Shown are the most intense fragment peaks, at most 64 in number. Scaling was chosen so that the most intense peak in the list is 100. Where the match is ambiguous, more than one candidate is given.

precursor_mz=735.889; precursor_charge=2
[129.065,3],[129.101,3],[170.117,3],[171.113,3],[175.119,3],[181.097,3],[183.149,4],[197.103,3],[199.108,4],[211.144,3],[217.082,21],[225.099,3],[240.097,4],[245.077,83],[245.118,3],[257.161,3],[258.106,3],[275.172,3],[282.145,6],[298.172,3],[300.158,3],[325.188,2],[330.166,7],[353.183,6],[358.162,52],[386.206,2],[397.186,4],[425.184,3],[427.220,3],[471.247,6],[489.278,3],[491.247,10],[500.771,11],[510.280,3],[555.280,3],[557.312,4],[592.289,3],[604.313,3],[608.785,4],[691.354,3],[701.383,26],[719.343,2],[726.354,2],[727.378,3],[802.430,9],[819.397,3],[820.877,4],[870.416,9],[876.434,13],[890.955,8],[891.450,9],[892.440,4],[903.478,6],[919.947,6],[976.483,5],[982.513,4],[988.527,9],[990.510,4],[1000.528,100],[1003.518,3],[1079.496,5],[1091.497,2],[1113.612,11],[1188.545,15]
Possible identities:
#1 DEILPTTPISEQK [almost certain]
Modified residues: none
Formula: C64H107N15O24
Explained intensity: 72%
Stretches of unproven order: D1-E2, P8-I9, S10-E11, Q12-K13
Assigned peaks: 275.172 y2 | 491.247 y4 | 701.383 y6 | 802.430 y7 | 903.478 y8 | 1000.528 y9 | 500.771 y9++ | 1113.612 y10 | 557.312 y10++ | 245.077 b2 | 358.162 b3 | 471.247 b4 | 129.101 y1-H2O | 257.161 y2-H2O | 386.206 y3-H2O | 982.513 y9-H2O | 217.082 a2 | 330.166 a3 | 727.378 precursor-NH3++ | 171.113 int(PT-CO) | 181.097 int(PT-H2O) | 183.149 int(LP-CO) | 199.108 int(PT) | 211.144 int(LP) | 240.097 int(EQ-H2O) | 258.106 int(EQ) | 282.145 int(PTT-H2O) | 300.158 int(PTT) | 427.220 int(PISE) | 555.280 int(PISEQ)

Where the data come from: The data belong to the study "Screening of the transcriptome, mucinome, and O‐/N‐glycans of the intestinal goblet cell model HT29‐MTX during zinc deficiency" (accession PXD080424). The sample material stems from Homo sapiens. Enzymatic digestion was performed using trypsin. Precursors were fragmented using HCD; instrument: Orbitrap Eclipse.